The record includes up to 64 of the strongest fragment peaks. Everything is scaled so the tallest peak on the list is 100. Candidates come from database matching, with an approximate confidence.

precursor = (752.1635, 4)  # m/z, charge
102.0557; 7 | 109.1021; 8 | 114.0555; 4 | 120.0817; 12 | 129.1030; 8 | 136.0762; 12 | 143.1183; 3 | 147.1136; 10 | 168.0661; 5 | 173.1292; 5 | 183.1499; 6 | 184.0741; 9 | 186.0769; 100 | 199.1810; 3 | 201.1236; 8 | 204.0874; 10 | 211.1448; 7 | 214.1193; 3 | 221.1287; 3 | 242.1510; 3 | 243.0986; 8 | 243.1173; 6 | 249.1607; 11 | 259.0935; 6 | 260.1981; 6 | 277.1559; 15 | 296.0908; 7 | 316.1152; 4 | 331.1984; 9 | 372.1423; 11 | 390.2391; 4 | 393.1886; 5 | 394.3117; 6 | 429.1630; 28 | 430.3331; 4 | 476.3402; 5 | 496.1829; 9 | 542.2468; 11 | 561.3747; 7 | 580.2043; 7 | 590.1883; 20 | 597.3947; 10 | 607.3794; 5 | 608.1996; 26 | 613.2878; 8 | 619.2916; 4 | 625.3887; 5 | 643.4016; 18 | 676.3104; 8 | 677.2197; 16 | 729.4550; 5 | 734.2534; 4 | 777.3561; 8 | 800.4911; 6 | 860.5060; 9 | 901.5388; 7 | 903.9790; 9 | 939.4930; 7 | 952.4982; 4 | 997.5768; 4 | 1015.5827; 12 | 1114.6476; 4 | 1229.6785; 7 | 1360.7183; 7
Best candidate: YLLPLSALGTVAGAAVLLKDYVTGGAC(+57.02)PSK
Assignment confidence: 0.90
Not ruled out: none
Precursor mass error: -1.9 ppm
Intensity explained: 17%
Bond coverage: 9 of 29
Organism: Homo sapiens
Stretches of unproven order: Y1-L2, P4-V11, G13-V22, G25-C27, P28-S29
Annotation:
y1-H2O 129.1030
Imm-Y 136.0762
y1 147.1136
a2 249.1607
b2 277.1559
y3 331.1984
b3 390.2391
y6 619.2916
y7 676.3104
y8 777.3561
y18^2+ 903.9790
y19^2+ 939.4930

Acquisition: Species of origin: Homo sapiens. Experimental condition: material: bladder tissue; method: LC-MS/MS, Q Exactive HF. The proteins had been digested by trypsin. Peptides were fragmented with HCD.